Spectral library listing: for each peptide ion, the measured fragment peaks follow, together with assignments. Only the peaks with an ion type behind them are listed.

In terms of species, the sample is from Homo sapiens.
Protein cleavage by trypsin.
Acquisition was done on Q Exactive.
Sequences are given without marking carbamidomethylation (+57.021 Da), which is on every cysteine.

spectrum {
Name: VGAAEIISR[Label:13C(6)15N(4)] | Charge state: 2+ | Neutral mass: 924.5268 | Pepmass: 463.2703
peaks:
1) mz=72.08 int=100 = Imm-V
2) mz=84.04 int=2 = Imm-E-H2O
3) mz=86.10 int=37 = Imm-L/I
4) mz=101.07 int=7 = int(GA-CO)
5) mz=102.05 int=5 = Imm-E
6) mz=115.09 int=4 = int(AA-CO)
7) mz=129.07 int=5 = int(GA)
8) mz=129.10 int=9 = a2
9) mz=143.08 int=7 = int(AA)
10) mz=157.10 int=39 = b2
11) mz=173.09 int=3 = int(AE-CO)
12) mz=185.13 int=17 = y1
13) mz=200.10 int=5 = int(GAA)
14) mz=200.14 int=4 = a3
15) mz=201.09 int=5 = int(AE)
16) mz=228.13 int=14 = b3
17) mz=243.13 int=2 = int(EI)
18) mz=272.12 int=3 = int(AAE)
19) mz=272.16 int=8 = y2
20) mz=329.14 int=3 = int(GAAE)
21) mz=385.24 int=11 = y3
22) mz=498.33 int=15 = y4
23) mz=609.36 int=3 = y5-H2O
24) mz=627.37 int=13 = y5
25) mz=698.41 int=10 = y6
26) mz=826.46 int=12 = y8
}
Estimated confidence: 99%

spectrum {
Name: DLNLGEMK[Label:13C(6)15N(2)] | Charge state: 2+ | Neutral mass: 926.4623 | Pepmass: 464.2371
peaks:
1) mz=86.10 int=61 = Imm-L/I
2) mz=87.06 int=12 = Imm-N
3) mz=88.04 int=13 = a1
4) mz=102.05 int=2 = Imm-E
5) mz=104.05 int=7 = Imm-M
6) mz=137.12 int=10 = y1-H2O
7) mz=155.13 int=12 = y1
8) mz=159.08 int=1 = int(GE-CO)
9) mz=171.11 int=2 = int(LG)
10) mz=187.07 int=3 = int(GE)
11) mz=200.14 int=8 = int(LN-CO)
12) mz=201.12 int=100 = a2
13) mz=211.11 int=2 = b2-H2O
14) mz=228.13 int=8 = int(LN)
15) mz=229.11 int=12 = b2
16) mz=268.16 int=1 = y2-H2O
17) mz=285.16 int=2 = int(NLG)
18) mz=286.17 int=18 = y2
19) mz=300.15 int=3 = int(LGE)
20) mz=325.15 int=1 = b3-H2O
21) mz=343.16 int=3 = b3
22) mz=397.20 int=3 = y3-H2O
23) mz=414.20 int=3 = int(NLGE)
24) mz=415.21 int=2 = y3
25) mz=472.23 int=12 = y4
26) mz=585.31 int=6 = y5
27) mz=682.33 int=3 = y6-NH3
28) mz=699.36 int=6 = y6
}
Estimated confidence: 99%

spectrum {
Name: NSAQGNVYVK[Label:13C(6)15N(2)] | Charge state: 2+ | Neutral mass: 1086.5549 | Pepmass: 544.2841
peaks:
1) mz=87.06 int=45 = a1
2) mz=136.08 int=18 = Imm-Y
3) mz=137.12 int=100 = y1-H2O
4) mz=155.13 int=26 = y1
5) mz=174.09 int=45 = a2
6) mz=202.08 int=52 = b2
7) mz=273.12 int=17 = b3
8) mz=417.26 int=25 = y3
9) mz=687.39 int=48 = y6
10) mz=798.43 int=25 = y7-NH3
}
Estimated confidence: 99%